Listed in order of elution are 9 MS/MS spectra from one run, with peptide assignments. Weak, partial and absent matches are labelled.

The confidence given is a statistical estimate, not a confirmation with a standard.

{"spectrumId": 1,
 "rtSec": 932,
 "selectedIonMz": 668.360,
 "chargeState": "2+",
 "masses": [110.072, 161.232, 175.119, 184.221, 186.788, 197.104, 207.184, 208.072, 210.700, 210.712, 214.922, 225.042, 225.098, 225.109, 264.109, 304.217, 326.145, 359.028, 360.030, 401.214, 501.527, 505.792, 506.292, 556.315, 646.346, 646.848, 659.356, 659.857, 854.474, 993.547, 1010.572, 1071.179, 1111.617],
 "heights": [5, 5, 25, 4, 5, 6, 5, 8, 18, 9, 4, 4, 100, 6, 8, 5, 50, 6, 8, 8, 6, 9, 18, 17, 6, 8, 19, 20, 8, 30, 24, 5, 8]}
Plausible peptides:
* SHTPVSLGRPER	more likely than not, 75%
Matched peaks: 110.072 = Imm-H; 175.119 = y1; 197.104 = a2; 225.098 = b2; 326.145 = b3; 401.214 = y3; 505.792 = y9++; 556.315 = y10++; 659.356 = prec-H2O++; 659.857 = prec-H2O++ isotope; 993.547 = y9-NH3; 1010.572 = y9; 1111.617 = y10

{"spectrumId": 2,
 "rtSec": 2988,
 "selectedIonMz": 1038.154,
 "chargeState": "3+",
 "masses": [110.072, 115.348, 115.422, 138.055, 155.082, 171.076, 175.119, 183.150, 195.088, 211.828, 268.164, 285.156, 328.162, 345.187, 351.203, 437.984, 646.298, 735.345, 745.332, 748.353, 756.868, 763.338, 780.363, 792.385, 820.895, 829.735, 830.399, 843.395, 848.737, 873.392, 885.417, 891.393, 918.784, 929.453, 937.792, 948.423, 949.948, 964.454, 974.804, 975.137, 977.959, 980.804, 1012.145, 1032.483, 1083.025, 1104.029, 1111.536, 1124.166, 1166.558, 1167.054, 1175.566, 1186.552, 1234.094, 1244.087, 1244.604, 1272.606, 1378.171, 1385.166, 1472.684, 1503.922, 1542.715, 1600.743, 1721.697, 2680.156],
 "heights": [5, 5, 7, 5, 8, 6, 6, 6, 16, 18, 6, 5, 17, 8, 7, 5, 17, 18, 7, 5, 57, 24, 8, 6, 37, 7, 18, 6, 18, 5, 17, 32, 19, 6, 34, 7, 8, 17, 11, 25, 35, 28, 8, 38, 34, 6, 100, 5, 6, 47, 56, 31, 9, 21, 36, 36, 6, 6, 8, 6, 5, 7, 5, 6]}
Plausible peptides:
* GDEGPIGHQGPIGQEGAP[+15.9949]GRP[+15.9949]GSP[+15.9949]GLP[+15.9949]GMP[+15.9949]GR	less likely, 35%
Matched peaks: 110.072 = Imm-H; 155.082 = int(GP); 171.076 = int(P[+15.9949]G); 175.119 = y1; 195.088 = int(GH); 268.164 = int(GPI); 328.162 = y3-NH3; 345.187 = y3; 646.298 = y6; 735.345 = a8; 745.332 = b8-H2O; 748.353 = y15-NH3++; 756.868 = y15++; 763.338 = b8; 792.385 = y16++; 820.895 = y17++; 873.392 = b9-H2O; 885.417 = y18++; 891.393 = b9; 929.453 = y9; 937.792 = y29+++; 948.423 = b10; 977.959 = y20++; 980.804 = y30+++; 1032.483 = prec-NH3+++; 1083.025 = y22++; 1111.536 = y23++; 1166.558 = y24-H2O++; 1167.054 = y24-NH3++; 1175.566 = y24++; 1186.552 = y12; 1234.094 = b26++; 1244.087 = y25++; 1272.606 = y26++; 1472.684 = b15; 1600.743 = b17

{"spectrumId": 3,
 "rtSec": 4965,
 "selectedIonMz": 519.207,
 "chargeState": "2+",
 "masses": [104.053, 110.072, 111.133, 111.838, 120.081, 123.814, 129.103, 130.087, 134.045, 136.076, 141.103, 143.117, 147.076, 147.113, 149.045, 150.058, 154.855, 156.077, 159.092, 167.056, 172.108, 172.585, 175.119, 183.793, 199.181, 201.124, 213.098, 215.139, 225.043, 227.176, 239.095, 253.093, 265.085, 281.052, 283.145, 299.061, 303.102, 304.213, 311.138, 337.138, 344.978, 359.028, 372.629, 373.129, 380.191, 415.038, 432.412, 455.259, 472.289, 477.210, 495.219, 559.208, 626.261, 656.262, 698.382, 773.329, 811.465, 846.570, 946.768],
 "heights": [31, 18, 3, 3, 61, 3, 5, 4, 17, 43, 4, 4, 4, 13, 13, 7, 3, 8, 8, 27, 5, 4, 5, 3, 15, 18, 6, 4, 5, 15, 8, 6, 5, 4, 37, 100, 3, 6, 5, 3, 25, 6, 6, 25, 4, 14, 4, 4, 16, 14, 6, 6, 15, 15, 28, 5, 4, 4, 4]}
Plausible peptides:
* ELHDMFMD	more likely than not, 65%
Matched peaks: 104.053 = Imm-M; 110.072 = Imm-H; 120.081 = Imm-F; 134.045 = y1; 215.139 = a2; 265.085 = y2; 380.191 = b3; 477.210 = b4-H2O; 495.219 = b4; 626.261 = b5; 773.329 = b6

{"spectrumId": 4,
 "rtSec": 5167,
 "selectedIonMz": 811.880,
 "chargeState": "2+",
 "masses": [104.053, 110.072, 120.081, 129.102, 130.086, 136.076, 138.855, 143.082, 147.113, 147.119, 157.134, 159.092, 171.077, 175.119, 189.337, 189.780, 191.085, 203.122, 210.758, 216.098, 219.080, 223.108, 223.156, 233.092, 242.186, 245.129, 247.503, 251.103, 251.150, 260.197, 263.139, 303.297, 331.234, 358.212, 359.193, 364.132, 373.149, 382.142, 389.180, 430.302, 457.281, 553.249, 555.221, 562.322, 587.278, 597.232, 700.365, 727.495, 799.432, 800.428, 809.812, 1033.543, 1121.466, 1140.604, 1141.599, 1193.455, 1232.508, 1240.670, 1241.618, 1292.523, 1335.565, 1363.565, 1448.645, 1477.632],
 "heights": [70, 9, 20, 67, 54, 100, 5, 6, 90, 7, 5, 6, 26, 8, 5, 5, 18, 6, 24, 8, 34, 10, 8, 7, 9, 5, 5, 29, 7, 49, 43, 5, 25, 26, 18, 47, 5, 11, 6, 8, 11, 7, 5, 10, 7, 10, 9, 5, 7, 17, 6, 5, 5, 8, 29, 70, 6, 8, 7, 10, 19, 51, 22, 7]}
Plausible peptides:
* MSYYFDRDDVALK	almost certain, 99%
Calculated monoisotopic mass: 1621.7446 Da
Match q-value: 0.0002
Specificity: one end was not made by the enzyme
Matched peaks: 104.053 = Imm-M; 120.081 = Imm-F; 129.102 = y1-H2O; 130.086 = y1-NH3; 136.076 = Imm-Y; 147.113 = y1; 191.085 = a2; 219.080 = b2; 223.108 = int(SY-CO); 233.092 = int(SY-H2O); 242.186 = y2-H2O; 251.103 = int(SY); 260.197 = y2; 331.234 = y3; 364.132 = b3-H2O; 382.142 = b3; 430.302 = y4; 597.232 = b9++; 799.432 = y7-NH3; 1193.455 = b9; 1241.618 = y10; 1292.523 = b10; 1335.565 = a11; 1363.565 = b11

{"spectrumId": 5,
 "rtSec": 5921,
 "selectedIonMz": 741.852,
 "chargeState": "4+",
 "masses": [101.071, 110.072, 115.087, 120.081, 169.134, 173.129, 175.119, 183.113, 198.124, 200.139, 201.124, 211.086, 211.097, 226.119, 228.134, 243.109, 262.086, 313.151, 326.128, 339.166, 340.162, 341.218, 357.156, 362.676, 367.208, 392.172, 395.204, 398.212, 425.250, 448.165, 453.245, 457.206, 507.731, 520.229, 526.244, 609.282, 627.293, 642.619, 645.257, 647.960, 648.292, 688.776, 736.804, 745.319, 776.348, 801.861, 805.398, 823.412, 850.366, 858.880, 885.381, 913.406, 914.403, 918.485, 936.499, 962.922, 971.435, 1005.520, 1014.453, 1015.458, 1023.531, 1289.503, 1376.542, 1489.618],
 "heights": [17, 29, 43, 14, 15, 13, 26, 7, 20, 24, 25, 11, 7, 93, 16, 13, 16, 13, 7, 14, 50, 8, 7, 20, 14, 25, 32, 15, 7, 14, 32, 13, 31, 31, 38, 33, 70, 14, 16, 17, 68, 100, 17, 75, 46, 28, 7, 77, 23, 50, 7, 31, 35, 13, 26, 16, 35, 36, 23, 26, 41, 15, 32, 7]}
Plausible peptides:
* SLGHMTPVLSPQNLLSC[+57.0215]DTHQQQGC[+57.0215]R	almost certain, 99%
Calculated monoisotopic mass: 2963.3800 Da
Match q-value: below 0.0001
Specificity: one end was not made by the enzyme
Matched peaks: 101.071 = Imm-Q; 110.072 = Imm-H; 173.129 = a2; 175.119 = y1; 183.113 = b2-H2O; 198.124 = int(PQ-CO); 200.139 = int(NL-CO); 201.124 = b2; 226.119 = int(PQ); 228.134 = int(NL); 243.109 = int(QN); 313.151 = int(SPQ); 326.128 = int(GHM); 340.162 = int(PQN); 341.218 = int(NLL); 362.676 = b7++; 367.208 = a4; 392.172 = y3; 395.204 = b4; 453.245 = int(PQNL); 457.206 = y7++; 507.731 = y8++; 520.229 = y4; 526.244 = b5; 609.282 = b6-H2O; 627.293 = b6; 645.257 = y10++; 647.960 = y16+++; 648.292 = y5; 688.776 = y11++; 736.804 = y12-NH3++; 745.319 = y12++; 776.348 = y6; 801.861 = y13++; 805.398 = b8-H2O; 823.412 = b8; 850.366 = y14-NH3++; 858.880 = y14++; 913.406 = y7; 914.403 = y15-NH3++; 918.485 = b9-H2O; 936.499 = b9; 962.922 = y16-NH3++; 971.435 = y16++; 1005.520 = b10-H2O; 1014.453 = y8; 1015.458 = y8 isotope; 1023.531 = b10; 1289.503 = y10; 1376.542 = y11; 1489.618 = y12

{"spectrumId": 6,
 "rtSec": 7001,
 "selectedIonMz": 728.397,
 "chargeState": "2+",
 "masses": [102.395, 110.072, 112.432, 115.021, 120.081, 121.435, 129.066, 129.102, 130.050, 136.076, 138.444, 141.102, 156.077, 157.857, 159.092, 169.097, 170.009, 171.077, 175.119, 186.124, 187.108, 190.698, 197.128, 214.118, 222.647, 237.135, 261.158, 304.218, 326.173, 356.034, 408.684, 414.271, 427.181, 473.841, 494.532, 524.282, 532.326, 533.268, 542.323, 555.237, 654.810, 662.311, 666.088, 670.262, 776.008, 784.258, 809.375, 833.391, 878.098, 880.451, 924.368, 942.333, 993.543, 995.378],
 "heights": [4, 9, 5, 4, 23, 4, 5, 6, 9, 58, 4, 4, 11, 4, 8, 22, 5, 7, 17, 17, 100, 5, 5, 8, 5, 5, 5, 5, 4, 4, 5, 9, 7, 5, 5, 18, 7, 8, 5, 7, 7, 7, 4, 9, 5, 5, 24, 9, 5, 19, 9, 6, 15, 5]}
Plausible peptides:
* VSTHVIENIYLPA	about even, 60%
Matched peaks: 110.072 = Imm-H; 136.076 = Imm-Y; 169.097 = b2-H2O; 187.108 = b2; 237.135 = int(HV); 524.282 = b5; 880.451 = b8; 993.543 = b9

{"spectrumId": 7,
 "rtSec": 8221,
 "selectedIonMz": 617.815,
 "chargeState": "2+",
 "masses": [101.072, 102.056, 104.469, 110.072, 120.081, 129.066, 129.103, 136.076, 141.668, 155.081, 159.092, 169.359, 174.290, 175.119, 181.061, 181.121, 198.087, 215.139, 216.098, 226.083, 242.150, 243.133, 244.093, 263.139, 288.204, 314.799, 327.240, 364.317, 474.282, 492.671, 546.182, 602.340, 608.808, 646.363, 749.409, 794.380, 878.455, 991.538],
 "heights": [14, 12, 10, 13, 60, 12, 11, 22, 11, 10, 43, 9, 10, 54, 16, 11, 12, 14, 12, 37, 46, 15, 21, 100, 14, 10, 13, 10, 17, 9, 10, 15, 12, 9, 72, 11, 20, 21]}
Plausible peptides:
* QDLEFQWLR	almost certain, 99%
Calculated monoisotopic mass: 1233.6142 Da
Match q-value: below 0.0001
Specificity: one end was not made by the enzyme
Matched peaks: 101.072 = a1; 102.056 = Imm-E; 120.081 = Imm-F; 159.092 = Imm-W; 175.119 = y1; 215.139 = int(LE-CO); 216.098 = a2; 226.083 = b2-H2O; 243.133 = int(LE); 244.093 = b2; 288.204 = y2; 474.282 = y3; 602.340 = y4; 608.808 = prec-H2O++; 749.409 = y5; 878.455 = y6; 991.538 = y7

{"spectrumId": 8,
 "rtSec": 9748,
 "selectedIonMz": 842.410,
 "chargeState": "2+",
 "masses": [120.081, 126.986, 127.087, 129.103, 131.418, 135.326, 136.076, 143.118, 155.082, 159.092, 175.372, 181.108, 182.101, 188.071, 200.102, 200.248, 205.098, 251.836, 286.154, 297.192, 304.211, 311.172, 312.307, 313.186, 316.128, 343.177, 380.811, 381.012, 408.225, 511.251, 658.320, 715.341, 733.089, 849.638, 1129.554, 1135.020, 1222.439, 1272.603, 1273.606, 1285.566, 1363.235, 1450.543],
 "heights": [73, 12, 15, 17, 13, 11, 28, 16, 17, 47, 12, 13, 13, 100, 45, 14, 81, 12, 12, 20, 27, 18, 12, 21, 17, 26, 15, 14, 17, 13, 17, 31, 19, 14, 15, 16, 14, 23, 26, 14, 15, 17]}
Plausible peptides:
* VWGVGNEAGVGPGLGEW	highly likely, 90%
Calculated monoisotopic mass: 1682.8053 Da
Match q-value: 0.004
Specificity: one end was not made by the enzyme
Matched peaks: 159.092 = Imm-W; 205.098 = y1; 286.154 = b2; 311.172 = int(GVGP); 316.128 = y2-H2O; 343.177 = b3; 658.320 = y6; 715.341 = y7

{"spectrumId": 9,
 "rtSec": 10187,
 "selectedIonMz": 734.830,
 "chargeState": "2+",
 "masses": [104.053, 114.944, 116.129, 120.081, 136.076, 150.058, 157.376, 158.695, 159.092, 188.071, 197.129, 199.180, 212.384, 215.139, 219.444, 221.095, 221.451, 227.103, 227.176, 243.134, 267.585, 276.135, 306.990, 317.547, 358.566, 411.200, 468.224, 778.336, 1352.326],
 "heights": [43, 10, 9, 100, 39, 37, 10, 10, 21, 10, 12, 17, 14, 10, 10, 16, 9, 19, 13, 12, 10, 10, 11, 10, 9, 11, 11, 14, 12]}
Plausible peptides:
* QFMEIEPEMLAM	more likely than not, 70%
Matched peaks: 104.053 = Imm-M; 120.081 = Imm-F; 150.058 = y1; 215.139 = int(EI-CO); 221.095 = y2; 227.103 = int(EP); 243.134 = int(EI); 276.135 = b2; 778.336 = b6

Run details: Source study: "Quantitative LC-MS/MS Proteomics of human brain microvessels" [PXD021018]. The sample derives from Homo sapiens. Label-free quantitative proteomics of microvessels isolated from human brain samples to measure drug-metabolizing enzymes, transporters and other proteins for use in physiologically based pharmacokinetic models. The samples are individual donor brains. Conditions of this sample: material: brain microvessels; extract: tryptic peptides (FASP). Protease: trypsin. MS/MS on Q Exactive HF, fragmentation by HCD.